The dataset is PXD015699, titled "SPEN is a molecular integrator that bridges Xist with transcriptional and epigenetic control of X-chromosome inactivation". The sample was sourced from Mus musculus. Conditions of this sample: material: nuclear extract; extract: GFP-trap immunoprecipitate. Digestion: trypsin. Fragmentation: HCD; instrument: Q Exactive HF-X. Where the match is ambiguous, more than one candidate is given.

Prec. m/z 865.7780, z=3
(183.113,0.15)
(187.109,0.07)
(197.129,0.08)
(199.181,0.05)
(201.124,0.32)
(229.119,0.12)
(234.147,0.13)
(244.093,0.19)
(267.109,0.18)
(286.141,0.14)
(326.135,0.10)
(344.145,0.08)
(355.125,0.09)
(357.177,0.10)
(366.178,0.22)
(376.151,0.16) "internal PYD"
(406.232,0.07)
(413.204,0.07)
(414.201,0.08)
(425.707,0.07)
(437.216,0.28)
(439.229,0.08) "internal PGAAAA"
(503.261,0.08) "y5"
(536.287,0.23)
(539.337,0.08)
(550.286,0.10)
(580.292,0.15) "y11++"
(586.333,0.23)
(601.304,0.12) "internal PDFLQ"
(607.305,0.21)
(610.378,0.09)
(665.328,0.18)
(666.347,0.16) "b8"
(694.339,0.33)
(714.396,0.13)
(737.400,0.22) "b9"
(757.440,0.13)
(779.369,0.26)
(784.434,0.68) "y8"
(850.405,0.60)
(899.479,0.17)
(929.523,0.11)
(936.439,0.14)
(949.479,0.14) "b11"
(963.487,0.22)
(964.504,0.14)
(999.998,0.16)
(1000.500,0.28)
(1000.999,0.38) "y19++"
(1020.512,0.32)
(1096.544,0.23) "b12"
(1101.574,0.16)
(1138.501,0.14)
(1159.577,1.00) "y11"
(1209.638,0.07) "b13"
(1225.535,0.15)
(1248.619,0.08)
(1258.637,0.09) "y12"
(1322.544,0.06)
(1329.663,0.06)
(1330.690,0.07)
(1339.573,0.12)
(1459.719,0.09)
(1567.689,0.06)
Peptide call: IGQPGAAAAPDFLQVPYDPALGSPSR (confidence 0.90)
Molecular formula: C117H179N31O36; Mass error: -0.3 ppm; Explained intensity: 32%; Cleavages seen: 10 of 25; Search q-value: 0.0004; From protein: Transcription factor Sp5 (Sp5, Q9JHX2); Residues: 43-68; Residues the ladder does not order: I1-A7, P10-D11, P16-D18, P19-L21, G22-R26